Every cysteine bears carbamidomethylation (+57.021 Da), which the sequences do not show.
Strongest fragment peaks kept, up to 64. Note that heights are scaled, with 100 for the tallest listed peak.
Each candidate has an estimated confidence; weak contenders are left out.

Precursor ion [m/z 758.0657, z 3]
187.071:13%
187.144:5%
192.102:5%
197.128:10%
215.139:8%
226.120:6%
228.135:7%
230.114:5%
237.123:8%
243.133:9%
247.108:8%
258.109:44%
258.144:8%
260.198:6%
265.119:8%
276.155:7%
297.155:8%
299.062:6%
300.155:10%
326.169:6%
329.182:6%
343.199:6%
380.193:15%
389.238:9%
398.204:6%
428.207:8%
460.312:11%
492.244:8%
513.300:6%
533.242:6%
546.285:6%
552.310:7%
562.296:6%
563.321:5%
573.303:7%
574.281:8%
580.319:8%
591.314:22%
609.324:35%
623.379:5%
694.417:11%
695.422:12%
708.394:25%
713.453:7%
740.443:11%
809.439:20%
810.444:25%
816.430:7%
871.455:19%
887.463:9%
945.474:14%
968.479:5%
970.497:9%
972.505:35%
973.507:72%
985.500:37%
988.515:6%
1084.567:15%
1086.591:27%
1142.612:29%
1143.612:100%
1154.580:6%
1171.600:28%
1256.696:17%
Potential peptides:
  YTLNVPAGATLSVNYVGYIEK	near certain, 99%
Molecular formula: C105H162N24O32
Cleavages seen: 14 of 20
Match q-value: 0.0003
Source protein: TonB-dependent receptor, plug (PBR_0363, D8DY14)
Position in protein: 67-87
Neutral mass: 2271.175 Da
Order not shown by the fragments: Y1-T2, L3-N4, P6-G8, G17-Y18, E20-K21
Ion assignments:
int(PAG)	226.120
int(GAT)	230.114
a2+	237.123
b2-H2O+	247.108
y2-H2O+	258.144
b2+	265.119
y2+	276.155
int(PAGA)	297.155
int(TLN)	329.182
int(GATL)	343.199
y3+	389.238
int(PAGAT)	398.204
b4+	492.244
a5+	563.321
b5-H2O+	573.303
b5+	591.314
y5+	609.324
y6+	708.394
b8+	816.430
y7+	871.455
b9+	887.463
y8-NH3+	968.479
b10-H2O+	970.497
y8+	985.500
b10+	988.515
y9+	1084.567
y10-NH3+	1154.580
y10+	1171.600
Looks chimeric with: AGELGLYDAYSLIK/2 at m/z 756.90, with b3+ 258.109, y2+ 260.198, y4+ 460.312, y5+ 623.379, y6+ 694.417, y7+ 809.439, y8+ 972.505, y10+ 1142.612

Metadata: The sample comes from Segatella baroniae B14. Sample conditions: strain: B14; material: cells; medium: M2-B. enzyme=trypsin. Fragmentation by HCD; spectra measured on Q Exactive HF.